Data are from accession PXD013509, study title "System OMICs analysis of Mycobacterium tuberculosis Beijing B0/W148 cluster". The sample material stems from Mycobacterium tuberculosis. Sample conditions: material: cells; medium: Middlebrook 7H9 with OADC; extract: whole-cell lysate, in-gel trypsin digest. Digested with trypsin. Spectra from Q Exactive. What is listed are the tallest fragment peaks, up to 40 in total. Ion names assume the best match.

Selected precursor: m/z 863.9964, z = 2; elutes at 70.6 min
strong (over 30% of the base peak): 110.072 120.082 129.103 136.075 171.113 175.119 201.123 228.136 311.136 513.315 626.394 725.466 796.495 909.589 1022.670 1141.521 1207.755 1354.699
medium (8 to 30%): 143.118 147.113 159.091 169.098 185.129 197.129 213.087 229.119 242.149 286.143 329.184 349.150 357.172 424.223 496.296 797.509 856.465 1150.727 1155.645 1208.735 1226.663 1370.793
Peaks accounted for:
175.119,y1 +R
513.315,y4 +PLQ
626.394,y5 +L
725.466,y6 +V
796.495,y7 +A
909.589,y8 +L
1022.670,y9 +L
1150.727,y10 +Q
1207.755,y11 +G
1370.793,y12 +Y
228.136,b3 +AGV
357.172,b4 +E
496.296,y4-NH3
329.184,a4
143.118,internal AV-CO
171.113,internal AV
185.129,internal LA
201.123,internal VE-CO
229.119,internal VE
242.149,internal QL
349.150,internal YGQ
136.075,Y immonium
Top hit: AGVEYGQLLAVLPLQR - very high, 99%
Molecular formula: C79H131N21O22
Explained intensity: 62%
Precursor neutral mass: 1725.978 Da
Order not fixed by the main ion series: A1-V3, P13-Q15